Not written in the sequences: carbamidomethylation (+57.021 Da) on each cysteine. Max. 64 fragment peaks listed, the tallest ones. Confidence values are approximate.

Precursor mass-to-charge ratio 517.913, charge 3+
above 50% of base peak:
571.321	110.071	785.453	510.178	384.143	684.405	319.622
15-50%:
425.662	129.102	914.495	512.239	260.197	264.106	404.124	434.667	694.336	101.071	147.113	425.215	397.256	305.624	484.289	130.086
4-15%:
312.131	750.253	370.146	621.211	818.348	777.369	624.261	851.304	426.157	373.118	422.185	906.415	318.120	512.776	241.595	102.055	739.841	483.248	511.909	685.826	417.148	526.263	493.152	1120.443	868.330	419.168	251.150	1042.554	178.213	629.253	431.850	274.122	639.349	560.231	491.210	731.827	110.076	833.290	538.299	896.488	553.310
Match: [Acetyl]-ANMT[Phospho]NLTISSHIK (confident)
Formula: C62H107N18O24PS; Intensity explained: 43%; Backbone bonds with an ion: 7 of 12
Annotated peaks: 147.113 y1+; 260.197 y2+; 397.256 y3+; 484.289 y4+; 571.321 y5+; 684.405 y6+; 785.453 y7+; 868.330 b7+; 129.102 y1-H2O+; 130.086 y1-NH3+; 553.310 y5-H2O+; 750.253 b6-NH3+; 851.304 b7-NH3+; 511.909 prec-H2O+++; 512.239 prec-NH3+++; 312.131 SSH internal; 425.215 ISSH internal; 110.071 imm(H)

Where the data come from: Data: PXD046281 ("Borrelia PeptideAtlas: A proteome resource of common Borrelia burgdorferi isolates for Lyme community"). Species sampled: Borreliella burgdorferi. Experimental condition: run type: fraction series; strain: B31-5A4; extract: total proteome, high pH reversed-phase fractionation; fraction: fraction 13.